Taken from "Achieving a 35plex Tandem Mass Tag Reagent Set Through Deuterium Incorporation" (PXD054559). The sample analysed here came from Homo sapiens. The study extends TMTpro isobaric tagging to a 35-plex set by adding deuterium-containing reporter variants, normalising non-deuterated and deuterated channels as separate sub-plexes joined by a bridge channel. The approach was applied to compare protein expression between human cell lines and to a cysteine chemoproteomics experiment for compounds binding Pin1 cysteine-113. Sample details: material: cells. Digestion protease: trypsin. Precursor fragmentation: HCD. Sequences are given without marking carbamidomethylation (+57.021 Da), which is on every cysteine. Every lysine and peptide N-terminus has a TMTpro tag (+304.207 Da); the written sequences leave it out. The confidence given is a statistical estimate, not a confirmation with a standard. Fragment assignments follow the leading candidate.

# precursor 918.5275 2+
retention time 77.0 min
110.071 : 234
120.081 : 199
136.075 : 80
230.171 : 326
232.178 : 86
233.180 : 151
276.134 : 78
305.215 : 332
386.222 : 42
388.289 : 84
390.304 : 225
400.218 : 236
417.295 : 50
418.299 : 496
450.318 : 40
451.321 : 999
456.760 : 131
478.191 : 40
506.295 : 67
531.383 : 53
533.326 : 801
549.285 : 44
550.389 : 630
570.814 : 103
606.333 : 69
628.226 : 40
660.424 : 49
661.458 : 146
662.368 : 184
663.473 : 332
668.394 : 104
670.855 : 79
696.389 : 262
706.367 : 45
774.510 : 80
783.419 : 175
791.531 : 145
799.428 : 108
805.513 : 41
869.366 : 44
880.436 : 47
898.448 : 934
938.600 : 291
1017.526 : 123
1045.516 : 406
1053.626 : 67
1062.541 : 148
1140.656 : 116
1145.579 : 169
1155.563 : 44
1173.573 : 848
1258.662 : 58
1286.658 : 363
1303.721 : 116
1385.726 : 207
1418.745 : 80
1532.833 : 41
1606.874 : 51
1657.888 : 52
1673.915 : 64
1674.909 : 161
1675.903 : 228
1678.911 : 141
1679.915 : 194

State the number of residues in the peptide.
Its length is 10 residues.

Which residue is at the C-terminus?
Lysine, K.

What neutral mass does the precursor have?
1835.040 Da [(m/z − 1.00728) × 2].

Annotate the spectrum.
451.321 -> y1 +K, 550.389 -> y2 +V, 663.473 -> y3 +I, 791.531 -> y4 +Q, 938.600 -> y5 +F, 1053.626 -> y6 +D, 1140.656 -> y7 +S, 1303.721 -> y8 +Y, 1418.745 -> y9 +D, 418.299 -> b1 +L, 533.326 -> b2 +D, 696.389 -> b3 +Y, 783.419 -> b4 +S, 898.448 -> b5 +D, 1045.516 -> b6 +F, 1173.573 -> b7 +Q, 1286.658 -> b8 +I, 1385.726 -> b9 +V, 774.510 -> y4-NH3, 880.436 -> b5-H2O, 1155.563 -> b7-H2O, 390.304 -> a1, 668.394 -> a3, 1017.526 -> a6, 1145.579 -> a7, 1258.662 -> a8, 276.134 -> int FQ, 478.191 -> int SDFQ, 120.081 -> F immonium, 136.075 -> Y immonium, 305.215 -> cleaved tag

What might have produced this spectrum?
LDYSDFQIVK
ID confidence: 99%
Runners-up: -